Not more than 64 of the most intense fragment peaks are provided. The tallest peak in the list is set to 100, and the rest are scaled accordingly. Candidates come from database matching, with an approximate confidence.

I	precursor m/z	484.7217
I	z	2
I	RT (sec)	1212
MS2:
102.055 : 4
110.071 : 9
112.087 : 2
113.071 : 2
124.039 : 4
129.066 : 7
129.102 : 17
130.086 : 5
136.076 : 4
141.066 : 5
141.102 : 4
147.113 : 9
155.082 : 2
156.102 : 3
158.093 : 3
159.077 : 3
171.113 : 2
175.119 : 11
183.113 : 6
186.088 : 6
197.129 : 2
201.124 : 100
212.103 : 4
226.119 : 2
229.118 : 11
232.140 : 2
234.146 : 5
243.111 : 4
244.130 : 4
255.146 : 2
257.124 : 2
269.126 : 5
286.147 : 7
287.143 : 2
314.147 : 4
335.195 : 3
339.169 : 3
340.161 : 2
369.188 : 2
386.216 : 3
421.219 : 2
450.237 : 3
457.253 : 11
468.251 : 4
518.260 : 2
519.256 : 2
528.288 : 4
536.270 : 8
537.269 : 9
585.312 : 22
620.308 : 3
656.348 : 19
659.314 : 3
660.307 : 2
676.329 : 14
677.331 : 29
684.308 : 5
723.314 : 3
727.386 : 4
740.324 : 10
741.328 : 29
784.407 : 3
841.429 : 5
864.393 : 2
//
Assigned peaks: 147.113: y1; 234.146: y2; 335.195: y3; 536.270: y5; 740.324: y7; 229.118: b2; 129.102: y1-H2O; 130.086: y1-NH3; 518.260: y5-H2O; 676.329: y7-CH4SO; 201.124: a2
Rank 1: DLGM(ox)SNTSK, probability 0.99
Mods: oxidation on M4
Chemical formula: C37H65N11O17S
Monoisotopic mass: 967.4281 Da
Mass error: +0.8 ppm
Cleavages seen: 5 of 8
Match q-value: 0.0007
Observed mass: 967.429 Da

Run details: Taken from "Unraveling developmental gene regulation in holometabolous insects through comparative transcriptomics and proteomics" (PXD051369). Sample: Bombyx mori. The sample: material: whole animal; time: pupa, day 3 post-pupation; stage: pupa. Protease for the digest: trypsin. Spectra from Orbitrap Exploris 480, fragmentation method HCD.